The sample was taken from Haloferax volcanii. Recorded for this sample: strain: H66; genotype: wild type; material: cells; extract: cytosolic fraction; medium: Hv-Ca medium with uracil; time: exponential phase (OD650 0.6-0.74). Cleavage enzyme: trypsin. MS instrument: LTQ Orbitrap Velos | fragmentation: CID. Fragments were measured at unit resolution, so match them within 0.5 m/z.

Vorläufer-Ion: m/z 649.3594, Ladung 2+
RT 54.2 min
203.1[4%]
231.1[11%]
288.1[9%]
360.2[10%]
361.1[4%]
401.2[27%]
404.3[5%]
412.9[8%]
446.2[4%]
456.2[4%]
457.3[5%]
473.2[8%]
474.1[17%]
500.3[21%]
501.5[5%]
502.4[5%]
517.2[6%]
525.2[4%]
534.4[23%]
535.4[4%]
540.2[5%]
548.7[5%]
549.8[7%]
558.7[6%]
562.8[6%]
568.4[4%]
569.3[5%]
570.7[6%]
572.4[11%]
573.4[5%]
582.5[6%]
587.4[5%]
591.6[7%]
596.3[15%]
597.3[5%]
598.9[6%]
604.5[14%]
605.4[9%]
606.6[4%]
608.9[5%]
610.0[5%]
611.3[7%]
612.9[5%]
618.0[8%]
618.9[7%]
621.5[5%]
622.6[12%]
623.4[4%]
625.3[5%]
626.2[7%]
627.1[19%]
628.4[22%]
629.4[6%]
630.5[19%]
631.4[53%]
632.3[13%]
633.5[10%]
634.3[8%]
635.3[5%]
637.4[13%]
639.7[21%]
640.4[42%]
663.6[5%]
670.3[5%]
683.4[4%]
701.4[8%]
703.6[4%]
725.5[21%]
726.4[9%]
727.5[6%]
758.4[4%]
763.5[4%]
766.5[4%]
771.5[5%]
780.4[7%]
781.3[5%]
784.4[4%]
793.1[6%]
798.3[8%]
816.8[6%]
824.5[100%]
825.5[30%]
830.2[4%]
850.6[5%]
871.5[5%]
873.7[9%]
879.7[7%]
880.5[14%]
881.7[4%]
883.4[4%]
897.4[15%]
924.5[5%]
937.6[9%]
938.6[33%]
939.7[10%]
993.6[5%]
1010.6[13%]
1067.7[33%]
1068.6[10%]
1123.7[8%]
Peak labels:
- y2, 288.1
- y3, 401.2
- y4, 500.3
- y5, 628.4
- y7, 824.5
- y7 2+, 412.9
- y8, 938.6
- y9, 1067.7
- y9 2+, 534.4
- b2, 231.1
- b3, 360.2
- b4, 474.1
- b6, 670.3
- b7, 798.3
- b8, 897.4
- b9, 1010.6
- b10, 1123.7
- b4-H2O, 456.2
- b7-H2O, 780.4
- a2, 203.1
- a4, 446.2
- precursor-H2O 2+, 640.4
- y4 iso1, 501.5
- y5 iso1, 629.4
- y7 iso1, 825.5
- y8 iso1, 939.7
- y9 iso1, 1068.6
Candidate sequences:
- TEENPVQVLIR, very high, 99%
Modifications: none
Molecular formula: C56H96N16O19
Error: +0.4 ppm
Matched intensity: 46%
Bond coverage: 8 of 10
Protein match: Small ribosomal subunit protein uS7 (rps7, A0A8T5C136)
Protein positions: 104-114
Organism: Haloferax volcanii
Observed mass: 1296.704 Da